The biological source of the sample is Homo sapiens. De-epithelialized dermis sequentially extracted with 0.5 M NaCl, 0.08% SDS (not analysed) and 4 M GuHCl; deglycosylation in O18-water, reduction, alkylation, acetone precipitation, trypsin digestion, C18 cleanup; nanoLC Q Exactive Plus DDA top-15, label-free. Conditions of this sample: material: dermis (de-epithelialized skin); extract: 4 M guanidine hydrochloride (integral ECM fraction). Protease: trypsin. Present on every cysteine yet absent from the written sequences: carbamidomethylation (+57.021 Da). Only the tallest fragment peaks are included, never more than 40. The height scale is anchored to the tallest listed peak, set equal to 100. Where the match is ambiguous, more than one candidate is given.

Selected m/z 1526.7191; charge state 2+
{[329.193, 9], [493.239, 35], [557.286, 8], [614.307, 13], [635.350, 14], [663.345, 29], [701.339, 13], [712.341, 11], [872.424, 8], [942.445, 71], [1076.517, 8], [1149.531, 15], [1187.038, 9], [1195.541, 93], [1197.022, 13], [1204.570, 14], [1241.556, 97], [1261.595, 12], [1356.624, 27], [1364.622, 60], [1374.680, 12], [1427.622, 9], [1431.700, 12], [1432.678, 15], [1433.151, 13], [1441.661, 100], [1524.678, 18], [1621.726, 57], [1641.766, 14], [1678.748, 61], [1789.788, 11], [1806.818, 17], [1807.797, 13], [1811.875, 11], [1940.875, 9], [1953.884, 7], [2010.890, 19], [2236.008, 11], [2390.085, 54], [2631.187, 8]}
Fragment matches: 329.193 (y3 +GPR) | 557.286 (y5 +PM) | 614.307 (y6 +G) | 701.339 (y7 +S) | 942.445 (y10 +P[Oxidation]GA) | 1241.556 (y13 +P[Oxidation]GE) | 1427.622 (y15 +GE) | 1524.678 (y16 +P) | 1621.726 (y17 +P) | 1678.748 (y18 +G) | 1806.818 (y19 +Q) | 1953.884 (y20 +F) | 2010.890 (y21 +G) | 2236.008 (y23 +PQ) | 2390.085 (y25 +PG) | 1195.541 (y25 2+) | 2631.187 (y28 +P[Oxidation]GA) | 1364.622 (y29 2+ +P) | 1441.661 (y31 2+ +PG) | 663.345 (b8) | 1374.680 (b15) | 1431.700 (b16 +G) | 1811.875 (b20) | 1789.788 (y19-NH3) | 1187.038 (y25-NH3 2+) | 1433.151 (y31-NH3 2+) | 635.350 (a8) | 493.239 (PGPP[Oxidation]GA internal)
Candidate: GLPGPP[Oxidation]GAPGPQGFQGPPGEP[Oxidation]GEP[Oxidation]GASGPMGPR [0.65] / GLP[Oxidation]GPPGAPGPQGFQGPPGEP[Oxidation]GEP[Oxidation]GASGPMGPR [0.10] / none of these [0.25]
These differ only in where the modification sits.
Observed mass: 3051.424 Da